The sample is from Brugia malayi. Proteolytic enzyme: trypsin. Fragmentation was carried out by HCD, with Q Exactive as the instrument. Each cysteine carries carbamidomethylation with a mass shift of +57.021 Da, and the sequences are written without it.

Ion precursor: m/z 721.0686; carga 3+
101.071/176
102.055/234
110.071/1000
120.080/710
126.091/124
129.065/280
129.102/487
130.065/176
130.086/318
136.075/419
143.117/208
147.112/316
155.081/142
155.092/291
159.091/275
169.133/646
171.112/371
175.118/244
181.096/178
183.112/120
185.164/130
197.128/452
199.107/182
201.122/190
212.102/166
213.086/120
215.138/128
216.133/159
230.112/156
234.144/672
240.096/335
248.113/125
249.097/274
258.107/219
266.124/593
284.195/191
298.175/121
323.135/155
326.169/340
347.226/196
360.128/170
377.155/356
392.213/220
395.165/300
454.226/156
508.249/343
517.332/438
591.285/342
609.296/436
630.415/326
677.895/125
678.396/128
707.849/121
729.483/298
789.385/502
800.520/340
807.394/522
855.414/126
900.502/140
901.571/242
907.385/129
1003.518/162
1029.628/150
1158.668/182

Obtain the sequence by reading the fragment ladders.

The precursor's neutral mass is 2160.184 Da, given m/z 721.0686 and charge 3+.

y ions in order from the C-terminus, measured from water plus a proton (19.018):
y1 147.112: +128.094 = K
y2 234.144: +87.032 = S
y3 347.226: +113.082 = L/I
y5 517.332: +170.106 = perhaps A + V, or G + L/I (order unknown)
y6 630.415: +113.083 = L/I
y7 729.483: +99.068 = V
y8 800.520: +71.037 = A
y9 901.571: +101.051 = T
y10 1029.628: +128.057 = Q
y11 1158.668: +129.040 = E
Subtract the last y ion from the whole peptide (MH+): 1002.52 = an unassigned stretch

Reading the b ions from the N-terminus, with a proton (1.007) as the start:
b2 266.124: +265.117 = perhaps H + Q (order unknown)
b3 395.165: +129.041 = E
b4 508.249: +113.084 = L/I
b5 609.296: +101.047 = T
b7 807.394: +198.098 = perhaps P + T (order unknown)
b9 1003.518: +196.124 = perhaps P + V (order unknown)

Result: {265.117}ELT{198.098}{196.124}EQTAVL{170.106}LSK, incomplete where a mass is shown. Leu and Ile weigh the same, so both are written L.

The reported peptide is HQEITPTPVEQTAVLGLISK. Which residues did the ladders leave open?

HQ accounts for the 265.117 gap (calc. 265.117).
PT accounts for the 198.098 gap (calc. 198.100).
PV accounts for the 196.124 gap (calc. 196.121).
GL accounts for the 170.106 gap (calc. 170.106).
The whole peptide comes to 2160.179 Da, against 2160.184 measured.

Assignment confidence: almost certain
Peak assignments:
- immonium H, 110.07
- y2, 234.14
- internal PV-CO, 169.13
- b2, 266.12
- b7, 807.39
- b7-H2O, 789.39
- y1-H2O, 129.10
- internal PV, 197.13
- y5, 517.33
- b5, 609.30
- internal AV, 171.11
- b3-H2O, 377.16
- b4, 508.25
- b5-H2O, 591.29
- internal PVE, 326.17
- y8, 800.52
- internal QE-H2O, 240.10
- y6, 630.42
- y1-NH3, 130.09
- y1, 147.11
- b3, 395.17
- y7, 729.48
- b2-NH3, 249.10
- y9, 901.57
- immonium E, 102.06
- internal QE, 258.11
- internal AV-CO, 143.12
- y3, 347.23
- internal AVL, 284.20
- internal IS, 201.12
- internal TP, 199.11
- y11, 1158.67
- internal TP-H2O, 181.10
- immonium Q, 101.07
- internal QT-H2O, 212.10
- b9, 1003.52
- y2-H2O, 216.13
- internal QT, 230.11
- internal PVEQ, 454.23
- y10, 1029.63
- y13(2+) 13C, 678.40
- internal IT, 215.14
- y13(2+), 677.90
- b2-H2O, 248.11
- internal TPV, 298.18
- b13-H2O(2+), 707.85
- internal IS-H2O, 183.11